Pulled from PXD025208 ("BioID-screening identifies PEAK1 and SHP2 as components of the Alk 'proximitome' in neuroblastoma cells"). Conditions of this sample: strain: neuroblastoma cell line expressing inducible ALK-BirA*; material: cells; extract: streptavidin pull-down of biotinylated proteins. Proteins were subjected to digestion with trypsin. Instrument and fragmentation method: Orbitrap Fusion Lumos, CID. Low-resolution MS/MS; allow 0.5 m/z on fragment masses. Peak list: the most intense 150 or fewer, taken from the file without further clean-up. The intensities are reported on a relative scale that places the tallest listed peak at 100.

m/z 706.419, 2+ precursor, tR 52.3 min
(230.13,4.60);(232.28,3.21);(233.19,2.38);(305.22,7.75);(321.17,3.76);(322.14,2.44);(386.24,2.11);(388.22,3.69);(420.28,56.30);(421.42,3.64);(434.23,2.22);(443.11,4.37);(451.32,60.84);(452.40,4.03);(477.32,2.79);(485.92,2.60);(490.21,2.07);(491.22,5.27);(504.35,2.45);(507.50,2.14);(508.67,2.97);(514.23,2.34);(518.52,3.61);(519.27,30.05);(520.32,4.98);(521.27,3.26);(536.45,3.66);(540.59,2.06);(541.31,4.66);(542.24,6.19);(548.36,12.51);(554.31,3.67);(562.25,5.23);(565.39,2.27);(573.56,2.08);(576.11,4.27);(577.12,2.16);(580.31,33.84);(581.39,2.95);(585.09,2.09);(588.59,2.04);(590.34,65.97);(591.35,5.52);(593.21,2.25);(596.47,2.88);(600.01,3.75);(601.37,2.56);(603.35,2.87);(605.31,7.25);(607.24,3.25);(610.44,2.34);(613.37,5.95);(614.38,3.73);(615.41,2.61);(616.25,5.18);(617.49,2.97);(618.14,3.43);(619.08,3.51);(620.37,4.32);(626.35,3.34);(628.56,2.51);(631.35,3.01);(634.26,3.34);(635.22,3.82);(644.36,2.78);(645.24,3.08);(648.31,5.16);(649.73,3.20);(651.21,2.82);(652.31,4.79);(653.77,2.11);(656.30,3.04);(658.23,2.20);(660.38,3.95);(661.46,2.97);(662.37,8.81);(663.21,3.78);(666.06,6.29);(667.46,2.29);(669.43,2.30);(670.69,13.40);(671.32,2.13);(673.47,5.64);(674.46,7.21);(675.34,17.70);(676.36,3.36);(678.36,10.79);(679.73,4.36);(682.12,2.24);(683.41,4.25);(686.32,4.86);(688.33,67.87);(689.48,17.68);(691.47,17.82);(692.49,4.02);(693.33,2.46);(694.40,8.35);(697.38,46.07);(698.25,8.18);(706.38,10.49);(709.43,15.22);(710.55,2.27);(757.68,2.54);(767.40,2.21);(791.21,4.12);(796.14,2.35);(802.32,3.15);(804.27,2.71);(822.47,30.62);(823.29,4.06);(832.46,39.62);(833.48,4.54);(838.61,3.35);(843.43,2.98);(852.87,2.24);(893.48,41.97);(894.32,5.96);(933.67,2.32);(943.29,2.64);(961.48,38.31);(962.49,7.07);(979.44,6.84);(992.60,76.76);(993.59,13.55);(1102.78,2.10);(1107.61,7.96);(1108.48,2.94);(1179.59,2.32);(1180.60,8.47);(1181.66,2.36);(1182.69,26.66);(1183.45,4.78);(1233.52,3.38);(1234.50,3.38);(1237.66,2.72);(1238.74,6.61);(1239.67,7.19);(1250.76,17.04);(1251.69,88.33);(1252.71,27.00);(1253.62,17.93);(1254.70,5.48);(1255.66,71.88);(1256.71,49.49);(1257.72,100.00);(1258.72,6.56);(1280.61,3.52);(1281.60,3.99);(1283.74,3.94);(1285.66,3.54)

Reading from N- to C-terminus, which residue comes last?
Lysine, i.e. K.

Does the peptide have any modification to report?
Yes. On the peptide: a TMTpro tag on the N-terminus and a TMTpro tag on K7.

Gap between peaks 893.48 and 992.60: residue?
The gap is 99.12, which matches valine (V), residue mass 99.07.

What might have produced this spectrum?
(+304.21)-DVAIEEK(+304.21) [secure]

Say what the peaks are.
420.28 = b1+, 421.42 = b1+ isotope, 434.23 = y1-NH3+, 451.32 = y1+, 452.40 = y1+ isotope, 519.27 = b2+, 520.32 = b2+ isotope, 580.31 = y2+, 581.39 = y2+ isotope, 590.34 = b3+, 591.35 = b3+ isotope, 675.34 = a4+, 691.47 = y3-H2O+, 692.49 = y3-H2O+ isotope, 697.38 = precursor-H2O++, 709.43 = y3+, 710.55 = y3+ isotope, 822.47 = y4+, 823.29 = y4+ isotope, 832.46 = b5+, 833.48 = b5+ isotope, 893.48 = y5+, 894.32 = y5+ isotope, 961.48 = b6+, 962.49 = b6+ isotope, 992.60 = y6+, 993.59 = y6+ isotope

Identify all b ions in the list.
b1, b2, b3, b5 and b6.

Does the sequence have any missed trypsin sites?
Missed sites: 0.